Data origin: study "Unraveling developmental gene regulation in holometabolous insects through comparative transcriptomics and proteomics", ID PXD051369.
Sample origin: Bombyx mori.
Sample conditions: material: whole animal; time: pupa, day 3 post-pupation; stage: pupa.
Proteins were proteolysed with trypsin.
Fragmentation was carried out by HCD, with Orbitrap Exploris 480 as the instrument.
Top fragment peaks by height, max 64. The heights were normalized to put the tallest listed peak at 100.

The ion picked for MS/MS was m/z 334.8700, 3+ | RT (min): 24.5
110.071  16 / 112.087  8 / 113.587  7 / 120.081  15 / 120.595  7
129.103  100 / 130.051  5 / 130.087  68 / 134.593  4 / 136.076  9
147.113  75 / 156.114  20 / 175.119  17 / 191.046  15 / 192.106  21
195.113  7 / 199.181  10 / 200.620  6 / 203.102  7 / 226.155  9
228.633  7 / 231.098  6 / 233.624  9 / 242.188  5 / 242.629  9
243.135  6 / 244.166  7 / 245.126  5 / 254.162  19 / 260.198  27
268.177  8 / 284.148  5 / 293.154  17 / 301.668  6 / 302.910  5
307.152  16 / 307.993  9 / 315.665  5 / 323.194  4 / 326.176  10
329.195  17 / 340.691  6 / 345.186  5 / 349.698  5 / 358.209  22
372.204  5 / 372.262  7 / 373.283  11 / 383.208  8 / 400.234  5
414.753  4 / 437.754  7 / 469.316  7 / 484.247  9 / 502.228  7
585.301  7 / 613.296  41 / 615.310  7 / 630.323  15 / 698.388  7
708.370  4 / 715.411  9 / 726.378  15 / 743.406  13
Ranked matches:
- KRDTELLK, probability 0.99
Molecular formula: C43H79N13O14
Monoisotopic mass: 1001.5869 Da
Share of listed intensity explained: 62%
Bond coverage: 5 of 7
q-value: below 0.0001
Taxon: Bombyx mori
Assignments:
* 112.087 = immonium R-NH3
* 129.103 = y1-H2O
* 130.087 = y1-NH3
* 134.593 = b2-NH3^2
* 147.113 = y1
* 192.106 = b3-NH3^2
* 200.620 = b3^2
* 203.102 = int. TE-CO
* 231.098 = int. TE
* 242.188 = y2-H2O
* 242.629 = b4-NH3^2
* 243.135 = int. EL
* 260.198 = y2
* 268.177 = b2-NH3
* 307.152 = b5-NH3^2
* 315.665 = b5^2
* 329.195 = prec-NH3^3
* 372.204 = b6^2
* 373.283 = y3
* 383.208 = b3-NH3
* 400.234 = b3
* 437.754 = y7^2
* 484.247 = b4-NH3
* 502.228 = int. RDTE
* 613.296 = b5-NH3
* 630.323 = b5
* 715.411 = a6
* 726.378 = b6-NH3
* 743.406 = b6